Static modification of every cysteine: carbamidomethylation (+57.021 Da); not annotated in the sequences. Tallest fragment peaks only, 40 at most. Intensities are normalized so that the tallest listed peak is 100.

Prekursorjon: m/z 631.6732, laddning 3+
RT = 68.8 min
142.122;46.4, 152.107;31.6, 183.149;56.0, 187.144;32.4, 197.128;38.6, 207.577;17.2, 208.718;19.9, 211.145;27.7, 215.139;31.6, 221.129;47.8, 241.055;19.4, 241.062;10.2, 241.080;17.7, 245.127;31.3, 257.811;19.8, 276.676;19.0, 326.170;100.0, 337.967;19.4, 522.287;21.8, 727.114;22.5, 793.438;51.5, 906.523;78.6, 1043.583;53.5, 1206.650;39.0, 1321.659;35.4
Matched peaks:
326.170: internal PLD
906.523: y7
183.149: internal PL-CO
1043.583: y8
793.438: y6
1206.650: y9
197.128: b2-H2O
1321.659: y10
187.144: a2
215.139: b2
245.127: internal FP
211.145: internal PL
522.287: y8++
Possible peptides:
- LTFPLDYHLNRPFIF (90%)
Modified residues: none; Elemental formula: C94H133N21O21; Monoisotopic mass: 1891.9985 Da; Source protein: Alpha-2 antiplasmin (Serpinf1, Q68G45); Observed mass: 1891.998 Da; Cleavage: one end was not made by the enzyme; Stretches of unproven order: L1-T2, F3-L5, N10-F15

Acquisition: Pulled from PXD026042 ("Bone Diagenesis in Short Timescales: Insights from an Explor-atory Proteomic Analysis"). Species of origin: Rattus rattus. Digestion of the proteins employed trypsin. Note that the instrument was Q Exactive HF.